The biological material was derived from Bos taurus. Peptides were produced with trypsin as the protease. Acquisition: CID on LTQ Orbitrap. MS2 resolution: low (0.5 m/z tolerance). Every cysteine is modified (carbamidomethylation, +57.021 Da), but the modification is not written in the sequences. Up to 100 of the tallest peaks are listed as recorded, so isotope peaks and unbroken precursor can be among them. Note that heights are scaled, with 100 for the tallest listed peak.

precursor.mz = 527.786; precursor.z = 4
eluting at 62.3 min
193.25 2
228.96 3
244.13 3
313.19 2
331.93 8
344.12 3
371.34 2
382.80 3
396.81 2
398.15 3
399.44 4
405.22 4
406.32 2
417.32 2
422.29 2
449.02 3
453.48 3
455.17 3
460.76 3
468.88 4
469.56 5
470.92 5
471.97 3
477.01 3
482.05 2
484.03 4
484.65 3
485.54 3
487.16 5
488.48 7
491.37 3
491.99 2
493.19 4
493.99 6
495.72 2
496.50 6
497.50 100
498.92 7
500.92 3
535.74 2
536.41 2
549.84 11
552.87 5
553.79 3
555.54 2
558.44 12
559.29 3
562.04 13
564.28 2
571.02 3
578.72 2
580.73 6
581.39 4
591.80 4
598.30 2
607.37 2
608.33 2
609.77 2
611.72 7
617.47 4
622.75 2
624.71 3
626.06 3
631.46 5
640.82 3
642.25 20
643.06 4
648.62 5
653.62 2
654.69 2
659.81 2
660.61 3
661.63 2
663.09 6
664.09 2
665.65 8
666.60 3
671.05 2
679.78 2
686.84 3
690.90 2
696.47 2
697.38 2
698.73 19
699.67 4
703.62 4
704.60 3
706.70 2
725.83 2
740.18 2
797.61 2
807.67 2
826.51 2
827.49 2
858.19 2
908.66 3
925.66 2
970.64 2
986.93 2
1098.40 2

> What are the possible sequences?
IKELNNNCEPVVTQPKPK
How sure: confident, 99%

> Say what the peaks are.
371.34 is b3, 469.56 is y4, 484.65 is b4, 497.50 is y9++, 558.44 is b9++, 562.04 is y10++, 642.25 is y11++, 698.73 is y6, 699.67 is y6 13C, 797.61 is y7

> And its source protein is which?
Heat shock protein 105 kDa (HSPH1, Q0IIM3), residues 790 to 807.

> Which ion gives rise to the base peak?
At m/z 497.50: y9++, corresponding to the last 9 residues (PVVTQPKPK), charge 2+.

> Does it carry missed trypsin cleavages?
The peptide has 1, after K2.